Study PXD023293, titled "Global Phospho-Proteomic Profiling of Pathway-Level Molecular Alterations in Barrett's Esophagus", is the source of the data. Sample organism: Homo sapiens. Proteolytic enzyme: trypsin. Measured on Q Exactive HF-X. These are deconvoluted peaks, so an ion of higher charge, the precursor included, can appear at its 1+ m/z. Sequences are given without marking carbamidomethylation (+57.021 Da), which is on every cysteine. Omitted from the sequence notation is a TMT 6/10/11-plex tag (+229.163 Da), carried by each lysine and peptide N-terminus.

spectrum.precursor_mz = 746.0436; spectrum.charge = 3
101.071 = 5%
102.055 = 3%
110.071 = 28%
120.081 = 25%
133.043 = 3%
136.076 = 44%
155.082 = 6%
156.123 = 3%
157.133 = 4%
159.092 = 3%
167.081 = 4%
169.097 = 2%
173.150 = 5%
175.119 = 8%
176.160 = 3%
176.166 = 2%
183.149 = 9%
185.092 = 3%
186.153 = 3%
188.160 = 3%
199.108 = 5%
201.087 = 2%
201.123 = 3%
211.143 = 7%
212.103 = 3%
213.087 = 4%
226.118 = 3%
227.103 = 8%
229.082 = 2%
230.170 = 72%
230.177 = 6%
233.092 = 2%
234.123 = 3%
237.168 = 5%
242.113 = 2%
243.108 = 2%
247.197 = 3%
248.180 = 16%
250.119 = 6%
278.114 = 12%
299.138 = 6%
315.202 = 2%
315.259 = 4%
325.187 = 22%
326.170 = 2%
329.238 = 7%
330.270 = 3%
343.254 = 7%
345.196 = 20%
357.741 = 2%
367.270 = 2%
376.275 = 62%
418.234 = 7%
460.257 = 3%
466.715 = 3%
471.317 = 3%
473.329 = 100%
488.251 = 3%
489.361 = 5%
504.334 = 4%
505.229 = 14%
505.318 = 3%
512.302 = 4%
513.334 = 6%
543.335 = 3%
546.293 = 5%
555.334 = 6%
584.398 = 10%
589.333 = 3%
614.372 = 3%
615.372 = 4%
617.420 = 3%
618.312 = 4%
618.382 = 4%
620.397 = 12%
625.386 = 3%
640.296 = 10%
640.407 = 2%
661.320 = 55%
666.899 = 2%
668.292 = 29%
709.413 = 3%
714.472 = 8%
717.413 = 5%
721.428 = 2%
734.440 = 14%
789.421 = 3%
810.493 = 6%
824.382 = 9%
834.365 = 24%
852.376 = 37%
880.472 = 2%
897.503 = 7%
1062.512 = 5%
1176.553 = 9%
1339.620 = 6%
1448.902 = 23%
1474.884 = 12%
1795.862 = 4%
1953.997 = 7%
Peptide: N(deam)CYPSPLNYYNFPK (confidence 0.99)
Modified residues: deamidation on N1
Molecular formula: C99[13C]8H152N20[15N]2O28S
Theoretical neutral mass: 2235.1076 Da
Precursor mass error: +0.6 ppm
Bonds covered: 11 of 13
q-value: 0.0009
Protein match: Methionine aminopeptidase 1 (METAP1, P53582)
Position in protein: 178-191
Taxon: Homo sapiens
Precursor neutral mass: 2235.109 Da
Order not shown by the fragments: P4-S5, P6-L7
What each peak is: 376.275 -> y1, 473.329 -> y2, 237.168 -> y2 2+, 620.397 -> y3, 734.440 -> y4, 897.503 -> y5, 345.196 -> b1, 505.229 -> b2, 668.292 -> b3, 852.376 -> b5, 1062.512 -> b7, 1176.553 -> b8, 1339.620 -> b9, 717.413 -> y4-NH3, 880.472 -> y5-NH3, 834.365 -> b5-H2O, 640.296 -> a3, 824.382 -> a5, 167.081 -> internal PS-H2O, 183.149 -> internal PL-CO, 185.092 -> internal PS, 211.143 -> internal PL, 250.119 -> internal NY-CO, 278.114 -> internal NY, 325.187 -> internal PLN, 488.251 -> internal PLNY, 120.081 -> imm(F), 133.043 -> imm(C(cam)), 136.076 -> imm(Y), 230.170 -> intact tag